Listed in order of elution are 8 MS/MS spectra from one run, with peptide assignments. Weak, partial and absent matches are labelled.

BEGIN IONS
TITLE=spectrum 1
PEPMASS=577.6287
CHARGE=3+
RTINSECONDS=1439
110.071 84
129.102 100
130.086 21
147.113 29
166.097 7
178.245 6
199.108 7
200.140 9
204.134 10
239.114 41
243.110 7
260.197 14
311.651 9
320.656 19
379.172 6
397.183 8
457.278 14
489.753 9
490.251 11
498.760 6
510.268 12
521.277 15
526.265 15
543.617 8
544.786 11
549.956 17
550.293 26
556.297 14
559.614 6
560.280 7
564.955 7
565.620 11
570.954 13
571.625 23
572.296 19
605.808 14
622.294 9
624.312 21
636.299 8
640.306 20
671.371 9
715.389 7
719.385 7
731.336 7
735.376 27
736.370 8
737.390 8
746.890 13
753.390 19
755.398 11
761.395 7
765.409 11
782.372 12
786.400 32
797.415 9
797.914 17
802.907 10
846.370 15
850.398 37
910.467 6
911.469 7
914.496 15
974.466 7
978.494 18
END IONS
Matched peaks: none
Top candidate: not identified

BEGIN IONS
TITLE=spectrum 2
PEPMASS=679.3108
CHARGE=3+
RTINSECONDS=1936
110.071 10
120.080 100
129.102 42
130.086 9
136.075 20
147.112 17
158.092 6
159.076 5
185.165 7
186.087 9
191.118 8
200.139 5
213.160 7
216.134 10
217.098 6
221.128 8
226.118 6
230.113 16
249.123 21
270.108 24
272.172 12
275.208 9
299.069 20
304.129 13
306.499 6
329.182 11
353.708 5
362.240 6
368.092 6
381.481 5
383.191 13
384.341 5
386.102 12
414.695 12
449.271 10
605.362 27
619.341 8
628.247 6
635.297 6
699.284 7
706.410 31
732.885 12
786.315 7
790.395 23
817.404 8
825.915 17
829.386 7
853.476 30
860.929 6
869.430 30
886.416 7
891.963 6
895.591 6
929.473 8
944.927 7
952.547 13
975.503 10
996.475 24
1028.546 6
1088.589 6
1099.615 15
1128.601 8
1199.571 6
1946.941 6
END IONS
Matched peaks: 147.112 (y(1) +K); 275.208 (y(2) +K); 362.240 (y(3) +S); 449.271 (y(4) +S); 605.362 (y(6) +GV); 706.410 (y(7) +T); 353.708 (y(7)²⁺); 853.476 (y(8) +F); 952.547 (y(9) +V); 1099.615 (y(10) +F); 732.885 (y(13)²⁺ +NNH); 790.395 (y(14)²⁺ +D); 825.915 (y(15)²⁺ +A); 869.430 (y(16)²⁺ +S); 944.927 (y(17)²⁺ +C(triox)); 299.069 (b(2) +FC(triox)); 386.102 (b(3) +S); 129.102 (y(1)-H2O); 130.086 (y(1)-NH3); 216.134 (y(4)-H2O²⁺); 817.404 (y(15)-NH3²⁺); 368.092 (b(3)-H2O); 159.076 (internal SA); 221.128 (internal FT-CO); 249.123 (internal FT); 110.071 (Imm-H); 120.080 (Imm-F)
Top candidate: FC(triox)SADNNHFVFTGVSSKK [probable]
Intensity explained: 60%; Backbone bonds with an ion: 14 of 17; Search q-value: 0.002

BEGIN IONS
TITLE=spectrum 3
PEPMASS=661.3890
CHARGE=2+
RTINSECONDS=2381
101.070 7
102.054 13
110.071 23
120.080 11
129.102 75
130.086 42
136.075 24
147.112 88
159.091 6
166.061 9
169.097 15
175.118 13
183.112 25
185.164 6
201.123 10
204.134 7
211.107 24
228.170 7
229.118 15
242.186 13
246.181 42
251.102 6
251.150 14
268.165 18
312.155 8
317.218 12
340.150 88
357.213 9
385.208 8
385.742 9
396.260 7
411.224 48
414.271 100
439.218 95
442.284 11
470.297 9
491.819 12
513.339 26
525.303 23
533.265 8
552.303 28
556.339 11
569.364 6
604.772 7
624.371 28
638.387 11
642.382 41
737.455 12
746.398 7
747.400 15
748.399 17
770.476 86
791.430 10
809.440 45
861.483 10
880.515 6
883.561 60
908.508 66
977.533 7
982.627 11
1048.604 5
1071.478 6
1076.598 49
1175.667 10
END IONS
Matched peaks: 147.112 (y(1) +K); 246.181 (y(2) +V); 317.218 (y(3) +A); 414.271 (y(4) +P); 513.339 (y(5) +V); 642.382 (y(6) +E); 770.476 (y(7) +K); 385.742 (y(7)²⁺); 883.561 (y(8) +I); 442.284 (y(8)²⁺); 982.627 (y(9) +V); 491.819 (y(9)²⁺); 556.339 (y(10)²⁺ +E); 211.107 (b(2) +(pyro)-EV); 340.150 (b(3) +E); 439.218 (b(4) +V); 552.303 (b(5) +I); 809.440 (b(7) +KE); 908.508 (b(8) +V); 1076.598 (b(10) +PA); 1175.667 (b(11) +V); 129.102 (y(1)-H2O); 130.086 (y(1)-NH3); 228.170 (y(2)-H2O); 396.260 (y(4)-H2O); 624.371 (y(6)-H2O); 791.430 (b(7)-H2O); 183.112 (a(2)); 312.155 (a(3)); 411.224 (a(4)); 880.515 (a(8)); 1048.604 (a(10)); 169.097 (internal PA); 201.123 (internal VE-CO); 229.118 (internal VE); 242.186 (internal IK); 268.165 (internal VPA); 357.213 (internal KEV); 470.297 (internal EVIK); 102.054 (Imm-E)
Top candidate: (pyro)-EVEVIKEVPAVK [likely]

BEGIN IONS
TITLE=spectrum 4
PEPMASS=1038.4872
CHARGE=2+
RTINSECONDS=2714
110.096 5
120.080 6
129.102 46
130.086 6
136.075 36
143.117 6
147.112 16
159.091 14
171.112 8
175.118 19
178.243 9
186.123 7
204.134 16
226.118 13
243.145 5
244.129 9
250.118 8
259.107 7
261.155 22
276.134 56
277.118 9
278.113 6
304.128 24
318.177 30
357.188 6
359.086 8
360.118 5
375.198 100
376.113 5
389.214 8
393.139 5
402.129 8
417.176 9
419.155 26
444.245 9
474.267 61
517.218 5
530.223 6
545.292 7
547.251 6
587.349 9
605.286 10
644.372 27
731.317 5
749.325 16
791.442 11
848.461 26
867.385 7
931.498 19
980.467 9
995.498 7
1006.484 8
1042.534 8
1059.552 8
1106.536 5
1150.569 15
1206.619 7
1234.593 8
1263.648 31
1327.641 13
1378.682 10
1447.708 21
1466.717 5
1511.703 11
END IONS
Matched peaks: 147.112 (y(1) +K); 204.134 (y(2) +G); 261.155 (y(3) +G); 318.177 (y(4) +G); 375.198 (y(5) +G); 474.267 (y(6) +V); 587.349 (y(7) +I); 644.372 (y(8) +G); 791.442 (y(9) +F); 848.461 (y(10) +G); 995.498 (y(11) +M(ox)); 1327.641 (y(14) +GFQ); 278.113 (b(2) +NY); 393.139 (b(3) +D); 749.325 (b(5) +K(ac)W); 129.102 (y(1)-H2O); 130.086 (y(1)-NH3); 186.123 (y(2)-H2O); 243.145 (y(3)-H2O); 244.129 (y(3)-NH3); 931.498 (y(11)-CH4SO); 1059.552 (y(12)-CH4SO); 1106.536 (y(12)-NH3); 1206.619 (y(13)-CH4SO); 1263.648 (y(14)-CH4SO); 376.113 (b(3)-NH3); 731.317 (b(5)-H2O); 250.118 (a(2)); 1006.484 (precursor-CH4SO²⁺); 171.112 (internal GI); 276.134 (internal FQ); 120.080 (Imm-F); 136.075 (Imm-Y); 143.117 (Imm-K(ac)); 159.091 (Imm-W)
Top candidate: NYDK(ac)WGFQM(ox)GFGIVGGGGK [likely] / (ac)-NYDKWGFQM(ox)GFGIVGGGGK [unlikely]
Same sequence; the site is what is uncertain.

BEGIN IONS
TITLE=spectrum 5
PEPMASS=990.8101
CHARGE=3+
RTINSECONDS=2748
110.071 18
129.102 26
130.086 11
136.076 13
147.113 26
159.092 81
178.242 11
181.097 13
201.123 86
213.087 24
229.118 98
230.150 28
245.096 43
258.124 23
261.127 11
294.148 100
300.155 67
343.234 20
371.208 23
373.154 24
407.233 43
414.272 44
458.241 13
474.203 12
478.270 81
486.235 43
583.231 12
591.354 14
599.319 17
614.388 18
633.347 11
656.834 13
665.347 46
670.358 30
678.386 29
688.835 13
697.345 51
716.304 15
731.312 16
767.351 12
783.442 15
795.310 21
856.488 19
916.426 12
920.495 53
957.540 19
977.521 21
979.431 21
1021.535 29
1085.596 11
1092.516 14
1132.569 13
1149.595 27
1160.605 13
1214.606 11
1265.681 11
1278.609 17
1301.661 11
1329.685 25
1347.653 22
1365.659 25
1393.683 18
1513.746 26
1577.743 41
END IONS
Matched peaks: 147.113 (y(1) +K); 294.148 (y(2) +M(ox)); 407.233 (y(3) +I); 478.270 (y(4) +A); 591.354 (y(5) +I); 678.386 (y(6) +S); 1021.535 (y(9) +TNQ); 1149.595 (y(10) +Q); 229.118 (b(2) +DL); 300.155 (b(3) +A); 486.235 (b(4) +W); 599.319 (b(5) +I); 670.358 (b(6) +A); 783.442 (b(7) +L); 920.495 (b(8) +H); 977.521 (b(9) +G); 129.102 (y(1)-H2O); 130.086 (y(1)-NH3); 230.150 (y(2)-CH4SO); 343.234 (y(3)-CH4SO); 414.272 (y(4)-CH4SO); 614.388 (y(6)-CH4SO); 856.488 (y(8)-CH4SO); 957.540 (y(9)-CH4SO); 1085.596 (y(10)-CH4SO); 1132.569 (y(10)-NH3); 201.123 (a(2)); 458.241 (a(4)); 213.087 (internal PD); 258.124 (internal AW); 261.127 (internal IM(ox)); 371.208 (internal LAW); 373.154 (internal PMGS); 110.071 (Imm-H); 159.092 (Imm-W)
Top candidate: DLAWIALHGPMGSPDPM(diox)QTNQSIAIM(ox)K [possible]

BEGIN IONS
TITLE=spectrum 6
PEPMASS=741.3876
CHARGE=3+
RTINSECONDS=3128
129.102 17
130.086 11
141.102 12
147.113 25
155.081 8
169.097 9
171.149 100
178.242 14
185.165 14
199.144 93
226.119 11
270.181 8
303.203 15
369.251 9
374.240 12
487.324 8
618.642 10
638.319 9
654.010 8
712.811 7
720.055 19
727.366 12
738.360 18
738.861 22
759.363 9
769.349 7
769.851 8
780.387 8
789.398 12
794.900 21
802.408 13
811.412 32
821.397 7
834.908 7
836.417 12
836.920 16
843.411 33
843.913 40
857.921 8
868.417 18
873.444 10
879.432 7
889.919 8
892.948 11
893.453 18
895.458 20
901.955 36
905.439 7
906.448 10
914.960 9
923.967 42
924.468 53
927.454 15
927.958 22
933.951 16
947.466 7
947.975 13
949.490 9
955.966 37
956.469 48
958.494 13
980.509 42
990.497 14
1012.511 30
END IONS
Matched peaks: 147.113 (y(1) +K); 303.203 (y(3) +GV); 374.240 (y(4) +A); 487.324 (y(5) +I); 759.363 (y(13)²⁺); 794.900 (y(14)²⁺ +A); 843.411 (y(15)²⁺ +P); 927.454 (y(17)²⁺ +PA); 955.966 (y(18)²⁺ +G); 1012.511 (y(19)²⁺ +I); 199.144 (b(2) +VV); 369.251 (b(4) +IG); 129.102 (y(1)-H2O); 130.086 (y(1)-NH3); 727.366 (y(13)-CH4SO²⁺); 811.412 (y(15)-CH4SO²⁺); 834.908 (y(15)-NH3²⁺); 895.458 (y(17)-CH4SO²⁺); 923.967 (y(18)-CH4SO²⁺); 947.466 (y(18)-NH3²⁺); 980.509 (y(19)-CH4SO²⁺); 171.149 (a(2)); 720.055 (precursor-CH4SO³⁺); 226.119 (internal GPA); 270.181 (internal VIG); 843.913 (y(15)²⁺ isotope); 924.468 (y(18)-CH4SO²⁺ isotope); 927.958 (y(17)²⁺ isotope); 947.975 (y(18)-NH3²⁺ isotope); 956.469 (y(18)²⁺ isotope)
Top candidate: VVIGPAPAPITEYELM(ox)IAGVK, carrying a potassium ion in place of a proton (+37.956 Da) at an undetermined site [probable]

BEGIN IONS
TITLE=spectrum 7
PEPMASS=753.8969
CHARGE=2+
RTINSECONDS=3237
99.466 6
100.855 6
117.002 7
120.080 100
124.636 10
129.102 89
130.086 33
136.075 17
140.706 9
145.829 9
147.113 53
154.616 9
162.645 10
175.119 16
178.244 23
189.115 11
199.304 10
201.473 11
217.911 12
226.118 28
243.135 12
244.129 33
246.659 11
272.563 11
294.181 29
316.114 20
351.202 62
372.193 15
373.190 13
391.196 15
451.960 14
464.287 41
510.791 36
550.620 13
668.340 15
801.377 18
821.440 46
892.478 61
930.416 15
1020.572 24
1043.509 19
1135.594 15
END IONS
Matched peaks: 147.113 (y(1) +K); 294.181 (y(2) +F); 351.202 (y(3) +G); 464.287 (y(4) +L); 821.440 (y(7) +DEI); 892.478 (y(8) +A); 1020.572 (y(9) +K); 510.791 (y(9)²⁺); 1135.594 (y(10) +D); 372.193 (b(3) +(pyro)-ELF); 801.377 (b(7)); 930.416 (b(8) +E); 1043.509 (b(9) +I); 129.102 (y(1)-H2O); 130.086 (y(1)-NH3); 668.340 (b(6)-H2O); 243.135 (internal EI); 244.129 (internal DK); 316.114 (internal ADE); 391.196 (internal FDK); 120.080 (Imm-F)
Top candidate: (pyro)-ELFDKADEILGFK [possible]

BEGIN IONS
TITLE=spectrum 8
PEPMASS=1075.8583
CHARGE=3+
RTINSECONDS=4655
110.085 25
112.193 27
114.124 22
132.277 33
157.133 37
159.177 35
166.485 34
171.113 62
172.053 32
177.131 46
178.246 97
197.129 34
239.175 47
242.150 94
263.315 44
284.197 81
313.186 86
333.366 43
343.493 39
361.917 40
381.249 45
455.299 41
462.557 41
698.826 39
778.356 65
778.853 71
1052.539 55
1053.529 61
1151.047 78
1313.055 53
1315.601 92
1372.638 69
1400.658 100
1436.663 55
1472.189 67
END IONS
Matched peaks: none
Top candidate: no reliable match

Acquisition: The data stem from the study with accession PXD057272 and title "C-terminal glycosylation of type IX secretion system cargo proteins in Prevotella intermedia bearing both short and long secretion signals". The sample was obtained from Prevotella intermedia ATCC 25611 = DSM 20706. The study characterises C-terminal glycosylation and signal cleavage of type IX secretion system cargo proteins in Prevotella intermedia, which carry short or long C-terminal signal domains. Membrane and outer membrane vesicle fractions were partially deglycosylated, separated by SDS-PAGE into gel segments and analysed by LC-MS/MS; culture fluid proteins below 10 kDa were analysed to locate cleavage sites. Recorded for this sample: strain: ATCC 25611; medium: brain-heart infusion and tryptic soy broth with hemin, vitamin K and cysteine; time: 24 h growth. The peptides result from digestion with trypsin. Acquisition instrument: Orbitrap Fusion Lumos.